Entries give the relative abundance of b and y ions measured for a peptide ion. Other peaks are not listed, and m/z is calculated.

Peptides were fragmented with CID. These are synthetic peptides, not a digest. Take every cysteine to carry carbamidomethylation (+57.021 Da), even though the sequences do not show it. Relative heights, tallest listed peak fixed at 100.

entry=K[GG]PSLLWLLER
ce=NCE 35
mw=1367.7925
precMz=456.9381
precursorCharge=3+
152.584  3 = y2++
175.119  10 = y1
209.126  3 = y3++
214.119  2 = b3++
265.668  27 = y4++
270.661  8 = b4++
304.162  31 = y2
327.203  25 = b5++
340.198  9 = b2
358.708  54 = y5++
415.250  19 = y6++
417.246  98 = y3
420.242  86 = b6++
427.230  15 = b3
476.784  100 = b7++
515.308  3 = y8++
530.330  68 = y4
533.326  34 = b8++
540.314  10 = b4
563.835  20 = y9++
653.398  41 = b5
716.409  21 = y5
829.493  2 = y6
839.477  9 = b6
952.561  1 = b7

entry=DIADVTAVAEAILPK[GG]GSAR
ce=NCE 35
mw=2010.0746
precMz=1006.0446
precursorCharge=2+
390.210  2 = y4
415.182  1 = b4
514.251  2 = b5
615.298  3 = b6
632.347  2 = y5
686.336  5 = b7
729.400  100 = y6
749.423  2 = y14++
785.404  9 = b8
798.957  2 = y15++
839.954  2 = b16++
842.484  47 = y7
856.441  7 = b9
883.470  1 = b17++
891.989  3 = y17++
918.989  1 = b18++
948.531  5 = y18++
955.568  21 = y8
985.484  6 = b10
1026.605  15 = y9
1056.521  18 = b11
1155.648  15 = y10
1169.605  20 = b12
1226.685  26 = y11
1282.689  13 = b13
1325.754  9 = y12
1396.791  4 = y13
1497.838  6 = y14
1621.880  1 = b15

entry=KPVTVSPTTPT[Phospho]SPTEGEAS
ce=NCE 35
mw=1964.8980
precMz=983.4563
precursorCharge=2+
325.223  3 = b3
426.271  2 = b4
456.263  1 = b9++
492.194  2 = y5
525.340  20 = b5
595.297  4 = b11++
612.372  25 = b6
638.813  2 = b12++
687.339  5 = b13++
690.294  7 = y7
709.424  3 = b7
737.863  2 = b14++
777.326  4 = y8
802.384  4 = b15++
810.472  13 = b8
830.895  2 = b16++
895.416  20 = b17++
911.520  100 = b9
930.935  19 = b18++
958.340  5 = y9
1008.572  1 = b10
1055.393  59 = y10
1156.441  7 = y11
1189.586  2 = b11
1257.488  2 = y12
1276.618  3 = b12
1354.541  16 = y13
1441.573  12 = y14
1474.719  3 = b14
1540.641  1 = y15
1603.761  3 = b15
1641.689  2 = y16

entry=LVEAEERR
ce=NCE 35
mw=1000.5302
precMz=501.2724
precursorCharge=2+
175.119  25 = y1
213.160  16 = b2
295.156  1 = y4++
331.220  100 = y2
342.202  9 = b3
395.196  18 = y6++
413.239  6 = b4
414.217  3 = b7++
444.730  11 = y7++
460.263  21 = y3
542.282  8 = b5
589.305  4 = y4
660.342  7 = y5
671.325  15 = b6
789.385  8 = y6
827.426  21 = b7

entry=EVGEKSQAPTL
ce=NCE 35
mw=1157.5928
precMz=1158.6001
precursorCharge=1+
415.182  12 = b4
543.277  4 = b5
616.330  2 = y6
630.309  5 = b6
744.425  12 = y7
758.368  22 = b7
829.405  100 = b8
873.468  3 = y8
926.458  3 = b9
930.489  18 = y9
1027.505  12 = b10
1029.557  8 = y10

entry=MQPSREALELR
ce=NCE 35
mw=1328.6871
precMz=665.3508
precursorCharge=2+
260.106  40 = b2
288.203  59 = y2
357.159  3 = b3
365.708  1 = y6++
400.690  2 = b7++
417.246  3 = y3
444.191  1 = b4
487.275  3 = y8++
521.753  2 = b9++
530.330  5 = y4
535.801  42 = y9++
578.295  8 = b10++
599.831  4 = y10++
600.292  9 = b5
601.367  56 = y5
729.335  10 = b6
730.409  9 = y6
800.372  3 = b7
886.510  4 = y7
913.456  7 = b8
973.543  2 = y8
1042.499  100 = b9
1070.595  82 = y9
1155.583  16 = b10